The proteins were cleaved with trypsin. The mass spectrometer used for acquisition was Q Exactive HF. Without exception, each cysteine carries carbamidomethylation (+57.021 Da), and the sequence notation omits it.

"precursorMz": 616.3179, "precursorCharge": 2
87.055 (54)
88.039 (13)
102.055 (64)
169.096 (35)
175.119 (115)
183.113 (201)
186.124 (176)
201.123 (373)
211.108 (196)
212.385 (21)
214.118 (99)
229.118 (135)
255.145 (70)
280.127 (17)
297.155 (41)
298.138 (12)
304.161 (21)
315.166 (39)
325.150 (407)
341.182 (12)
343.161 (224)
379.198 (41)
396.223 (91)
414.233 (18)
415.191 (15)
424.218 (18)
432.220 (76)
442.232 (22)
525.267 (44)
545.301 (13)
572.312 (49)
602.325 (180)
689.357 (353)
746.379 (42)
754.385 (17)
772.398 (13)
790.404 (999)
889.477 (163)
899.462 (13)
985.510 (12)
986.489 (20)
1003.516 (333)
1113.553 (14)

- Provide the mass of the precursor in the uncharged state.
  With 1.00728 as the proton mass, (m/z − 1.00728) × 2 = 1230.621 Da.

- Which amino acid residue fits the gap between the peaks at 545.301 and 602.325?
  Measured gap 57.024 versus residue mass 57.021: a match to glycine (G).

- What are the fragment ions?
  {"175.12": "y1", "304.16": "y2", "432.22": "y3", "545.30": "y4", "602.33": "y5", "689.36": "y6", "790.40": "y7", "889.48": "y8", "1003.52": "y9", "229.12": "b2", "343.16": "b3", "442.23": "b4", "415.19": "y3-NH3", "772.40": "y7-H2O", "985.51": "y9-H2O", "986.49": "y9-NH3", "211.11": "b2-H2O", "325.15": "b3-H2O", "424.22": "b4-H2O", "525.27": "b5-H2O", "102.06": "a1", "201.12": "a2", "315.17": "a3", "414.23": "a4", "186.12": "internal-VN-CO", "214.12": "internal-VN", "87.06": "imm N"}

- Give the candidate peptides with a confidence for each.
  * EVNVTSGIQER (99%)

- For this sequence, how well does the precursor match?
  The theoretical m/z is 616.3175, which gives an error of +0.7 ppm.

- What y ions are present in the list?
  y1, y2, y3, y4, y5, y6, y7, y8 and y9.